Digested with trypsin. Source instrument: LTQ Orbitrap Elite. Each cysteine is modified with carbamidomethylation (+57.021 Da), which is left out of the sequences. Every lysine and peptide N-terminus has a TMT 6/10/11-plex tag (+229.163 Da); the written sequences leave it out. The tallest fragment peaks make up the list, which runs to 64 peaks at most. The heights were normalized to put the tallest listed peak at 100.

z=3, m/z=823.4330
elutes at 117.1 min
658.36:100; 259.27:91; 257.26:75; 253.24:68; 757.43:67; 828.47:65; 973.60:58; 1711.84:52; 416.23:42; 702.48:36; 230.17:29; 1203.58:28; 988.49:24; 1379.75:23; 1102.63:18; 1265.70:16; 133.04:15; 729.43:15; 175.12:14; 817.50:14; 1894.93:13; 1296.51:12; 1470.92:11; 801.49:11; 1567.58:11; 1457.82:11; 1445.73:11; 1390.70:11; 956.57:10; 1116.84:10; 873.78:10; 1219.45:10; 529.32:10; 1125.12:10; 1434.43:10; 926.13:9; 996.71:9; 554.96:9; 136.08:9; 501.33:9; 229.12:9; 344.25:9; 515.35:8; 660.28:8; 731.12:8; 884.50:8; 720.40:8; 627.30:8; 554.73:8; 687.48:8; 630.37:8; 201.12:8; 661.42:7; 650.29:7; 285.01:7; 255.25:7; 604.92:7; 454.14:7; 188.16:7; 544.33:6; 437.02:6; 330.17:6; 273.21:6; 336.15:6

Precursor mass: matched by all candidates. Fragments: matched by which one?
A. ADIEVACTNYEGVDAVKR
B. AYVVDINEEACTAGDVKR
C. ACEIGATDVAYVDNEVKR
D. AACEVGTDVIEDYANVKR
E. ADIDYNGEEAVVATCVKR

Candidate A. Matched b and y ions per candidate: 15 for A, 1 for B, 1 for C, 1 for D and 3 for E.

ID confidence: firm
Peak annotations: y1 (175.12) | y4 (702.48) | y5 (817.50) | y7 (973.60) | y8 (1102.63) | y9 (1265.70) | y10 (1379.75) | y13 (1711.84) | b2 (416.23) | b3 (529.32) | b4 (658.36) | b5 (757.43) | b6 (828.47) | b7 (988.49) | b9 (1203.58) | y2-NH3 (515.35) | y7-NH3 (956.57) | a1 (273.21) | a3 (501.33) | a5 (729.43) | int. DI-CO (201.12) | int. DI (229.12) | immonium C(cam) (133.04) | immonium Y (136.08) | tag ion (230.17)